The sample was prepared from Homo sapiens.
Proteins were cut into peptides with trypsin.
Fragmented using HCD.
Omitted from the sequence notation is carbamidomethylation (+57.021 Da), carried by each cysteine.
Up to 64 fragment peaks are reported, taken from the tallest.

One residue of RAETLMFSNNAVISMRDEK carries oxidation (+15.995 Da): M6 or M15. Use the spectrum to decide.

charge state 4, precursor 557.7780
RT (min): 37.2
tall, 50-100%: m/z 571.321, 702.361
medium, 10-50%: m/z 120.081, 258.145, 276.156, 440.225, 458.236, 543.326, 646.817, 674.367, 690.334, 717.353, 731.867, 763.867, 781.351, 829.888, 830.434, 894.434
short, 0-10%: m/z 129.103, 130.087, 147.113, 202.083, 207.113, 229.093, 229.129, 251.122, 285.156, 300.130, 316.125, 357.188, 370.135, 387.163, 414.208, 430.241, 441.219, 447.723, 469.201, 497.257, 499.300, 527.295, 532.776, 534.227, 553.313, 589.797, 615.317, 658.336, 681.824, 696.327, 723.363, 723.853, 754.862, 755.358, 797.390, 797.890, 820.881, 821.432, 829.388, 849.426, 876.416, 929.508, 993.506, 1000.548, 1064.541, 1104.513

Ion evidence (y12^2+ at 690.334, b6 at 702.361 and y13^2+ at 763.867) fits M15, not M6. Position of the modification: M15. Written out: RAETLMFSNNAVISM[Oxidation]RDEK.

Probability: 99%
Peak annotations: imm F at 120.081 | y1-18 at 129.103 | y1-17 at 130.087 | y1 at 147.113 | int(SN) at 202.083 | int(NN) at 229.093 | y2-18 at 258.145 | y2 at 276.156 | int(NAV) at 285.156 | int(NNA) at 300.130 | int(SNN) at 316.125 | b3 at 357.188 | int(SNNA) at 387.163 | a4 at 430.241 | b4-18 at 440.225 | y7^2+ at 447.723 | b4 at 458.236 | y8^2+ at 497.257 | y9^2+ at 532.776 | a5 at 543.326 | b5-18 at 553.313 | b5 at 571.321 | y10^2+ at 589.797 | y11^2+ at 646.817 | y12-64^2+ at 658.336 | a6 at 674.367 | y12-17^2+ at 681.824 | y12^2+ at 690.334 | b6 at 702.361 | y6-64 at 717.353 | y13-64^2+ at 731.867 | y13-18^2+ at 754.862 | y13-17^2+ at 755.358 | y13^2+ at 763.867 | y6 at 781.351 | y14-64^2+ at 797.390 | y14-64^2+ isotope at 797.890 | y14-17^2+ at 820.881 | a7 at 821.432 | y14^2+ at 829.388 | y14^2+ isotope at 829.888 | y7-64 at 830.434 | b7 at 849.426 | y7 at 894.434 | y8-64 at 929.508 | y8 at 993.506 | y9-64 at 1000.548 | y9 at 1064.541